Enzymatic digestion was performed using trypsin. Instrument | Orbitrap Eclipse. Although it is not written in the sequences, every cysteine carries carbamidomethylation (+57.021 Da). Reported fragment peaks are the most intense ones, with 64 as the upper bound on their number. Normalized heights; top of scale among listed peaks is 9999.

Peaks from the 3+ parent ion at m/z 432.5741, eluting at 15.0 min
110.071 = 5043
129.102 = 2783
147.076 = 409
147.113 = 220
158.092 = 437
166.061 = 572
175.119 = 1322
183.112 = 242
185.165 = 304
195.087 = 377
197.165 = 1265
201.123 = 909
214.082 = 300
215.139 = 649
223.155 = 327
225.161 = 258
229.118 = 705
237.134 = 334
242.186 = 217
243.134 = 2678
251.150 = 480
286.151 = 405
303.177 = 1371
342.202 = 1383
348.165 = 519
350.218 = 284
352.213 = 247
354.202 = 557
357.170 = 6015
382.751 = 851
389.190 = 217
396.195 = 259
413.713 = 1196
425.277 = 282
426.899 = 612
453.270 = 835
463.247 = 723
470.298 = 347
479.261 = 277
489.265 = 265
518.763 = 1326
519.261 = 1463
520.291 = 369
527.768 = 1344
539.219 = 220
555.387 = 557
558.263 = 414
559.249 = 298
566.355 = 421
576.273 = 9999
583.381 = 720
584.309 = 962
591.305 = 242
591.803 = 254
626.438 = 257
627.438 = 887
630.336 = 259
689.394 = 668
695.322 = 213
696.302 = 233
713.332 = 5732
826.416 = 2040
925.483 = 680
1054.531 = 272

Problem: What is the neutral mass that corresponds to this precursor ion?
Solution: In daltons, 1294.700, from (m/z − 1.00728) × 3.

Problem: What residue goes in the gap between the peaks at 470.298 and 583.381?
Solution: Delta = 113.083; match: leucine or isoleucine (L/I) (residue mass 113.084).

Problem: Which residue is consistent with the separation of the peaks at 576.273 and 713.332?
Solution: With a residue mass of 137.059, histidine (H) matches the gap of 137.059.

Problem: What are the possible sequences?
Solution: KIEVIHGSEGAR (prob. 0.99)

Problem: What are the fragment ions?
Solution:
110.071: H immonium
158.092: y1-NH3
175.119: y1
195.087: int HG
201.123: int EV-CO
215.139: int IE-CO
223.155: int IH-CO
225.161: b2-NH3
229.118: int EV
242.186: b2
243.134: int IE
251.150: int IH
286.151: y3-NH3
303.177: y3
342.202: int IEV
348.165: y7-H2O²⁺
350.218: int VIH
352.213: b6-NH3²⁺
354.202: b3-NH3
357.170: y7²⁺
413.713: y8²⁺
426.899: p-NH3³⁺
453.270: b4-NH3
463.247: y9²⁺
470.298: b4
479.261: int EVIH
518.763: y10-H2O²⁺
519.261: y10-H2O²⁺ 13C
527.768: y10²⁺
555.387: a5
558.263: y6-H2O
559.249: y6-NH3
566.355: b5-NH3
576.273: y6
583.381: b5
584.309: y11²⁺
695.322: y7-H2O
696.302: y7-NH3
713.332: y7
826.416: y8
925.483: y9
1054.531: y10

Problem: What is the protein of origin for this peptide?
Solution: SAG-related sequence SRS44 (SRS44, S8EZL1), residues 100 to 111.

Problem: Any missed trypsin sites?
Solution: Number missed: 1, directly after K1.

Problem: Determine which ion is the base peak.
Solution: Peak at m/z 576.273, assigned y6: the last 6 residues (GSEGAR), charge 1+.

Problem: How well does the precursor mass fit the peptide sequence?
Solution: Using the theoretical m/z of 432.5737, one obtains an error of +0.9 ppm.